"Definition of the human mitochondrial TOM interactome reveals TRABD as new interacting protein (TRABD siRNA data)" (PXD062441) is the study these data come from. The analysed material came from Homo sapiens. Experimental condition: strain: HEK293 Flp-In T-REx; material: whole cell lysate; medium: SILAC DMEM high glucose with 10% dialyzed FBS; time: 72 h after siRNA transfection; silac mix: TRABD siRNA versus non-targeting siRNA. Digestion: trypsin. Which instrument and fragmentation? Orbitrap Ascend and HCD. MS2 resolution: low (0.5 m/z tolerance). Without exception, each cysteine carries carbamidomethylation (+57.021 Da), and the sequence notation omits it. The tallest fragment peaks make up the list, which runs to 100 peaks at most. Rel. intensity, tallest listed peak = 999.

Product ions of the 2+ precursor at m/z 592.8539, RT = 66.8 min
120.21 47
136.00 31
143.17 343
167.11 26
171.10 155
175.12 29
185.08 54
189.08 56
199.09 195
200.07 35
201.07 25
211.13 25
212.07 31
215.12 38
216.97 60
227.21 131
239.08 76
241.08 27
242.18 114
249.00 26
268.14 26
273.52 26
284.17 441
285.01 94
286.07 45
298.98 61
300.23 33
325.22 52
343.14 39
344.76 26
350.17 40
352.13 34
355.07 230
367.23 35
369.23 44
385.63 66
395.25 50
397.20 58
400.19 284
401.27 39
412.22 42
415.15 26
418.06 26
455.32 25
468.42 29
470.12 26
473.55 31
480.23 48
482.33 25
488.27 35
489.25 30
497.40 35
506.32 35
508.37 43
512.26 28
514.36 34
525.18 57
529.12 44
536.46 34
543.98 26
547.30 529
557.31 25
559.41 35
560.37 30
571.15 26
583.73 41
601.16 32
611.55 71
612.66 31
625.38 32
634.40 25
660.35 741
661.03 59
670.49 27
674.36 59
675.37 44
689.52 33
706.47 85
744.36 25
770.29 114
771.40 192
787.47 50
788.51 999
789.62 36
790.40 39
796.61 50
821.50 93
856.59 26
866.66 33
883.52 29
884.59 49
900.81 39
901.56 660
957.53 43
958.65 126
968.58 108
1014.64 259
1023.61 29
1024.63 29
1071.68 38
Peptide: GILLQLFGGTR[+10.0083] - 0.99
Modified residues: a heavy SILAC label on R11 | Molecular formula: C48[13C]6H91N11[15N]4O14 | Mass error: -1.7 ppm | Cleavages seen: 8 of 10 | From protein: DNA replication licensing factor MCM4 (MCM4, P33991) | Observed mass: 1183.693 Da | Order not shown by the fragments: G1-I2, G9-T10
Peak annotations: 788.51 y7; 660.35 y6; 901.56 y8; 547.30 y5; 284.17 b3; 143.17 a2; 400.19 y4; 1014.64 y9; 771.40 y7-NH3; 171.10 b2; 397.20 b4; 185.08 y1; 325.22 y3-H2O; 401.27 y4 isotope; 343.14 y3; 789.62 y7 isotope; 883.52 y8-H2O; 167.11 y1-H2O; 268.14 y2-H2O